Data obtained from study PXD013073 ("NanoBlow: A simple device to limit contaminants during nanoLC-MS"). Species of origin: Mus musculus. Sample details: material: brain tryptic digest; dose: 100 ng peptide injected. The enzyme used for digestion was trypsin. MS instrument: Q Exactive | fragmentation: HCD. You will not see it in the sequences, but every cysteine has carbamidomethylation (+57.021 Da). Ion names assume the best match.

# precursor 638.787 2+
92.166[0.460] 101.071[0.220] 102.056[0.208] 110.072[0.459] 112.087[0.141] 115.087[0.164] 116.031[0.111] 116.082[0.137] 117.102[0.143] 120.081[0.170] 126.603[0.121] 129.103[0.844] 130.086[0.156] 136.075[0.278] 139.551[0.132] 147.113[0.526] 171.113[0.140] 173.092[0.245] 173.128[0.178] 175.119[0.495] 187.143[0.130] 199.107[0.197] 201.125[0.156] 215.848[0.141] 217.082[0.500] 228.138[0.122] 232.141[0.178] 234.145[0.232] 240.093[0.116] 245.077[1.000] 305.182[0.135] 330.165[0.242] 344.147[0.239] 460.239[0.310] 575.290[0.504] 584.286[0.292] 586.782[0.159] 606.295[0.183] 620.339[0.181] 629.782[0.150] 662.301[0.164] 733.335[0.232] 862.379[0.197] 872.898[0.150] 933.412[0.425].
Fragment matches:
imm(E) 102.056
y1-18 129.103
y1-17 130.086
y1 147.113
a2 217.082
y2 234.145
b2 245.077
b3 344.147
y4 460.239
precursor-18^2 629.782
y6 662.301
y7 733.335
y8 862.379
y9 933.412
Sequences that fit:
1. DEVAEASDPESK | 99%
Mods: none | Elemental formula: C51H81N13O25 | Monoisotopic mass: 1275.5467 Da | Matched intensity: 44% | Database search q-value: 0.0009 | Observed mass: 1275.559 Da | Order taken from the database: D1-E2, S7-D8, P9-E10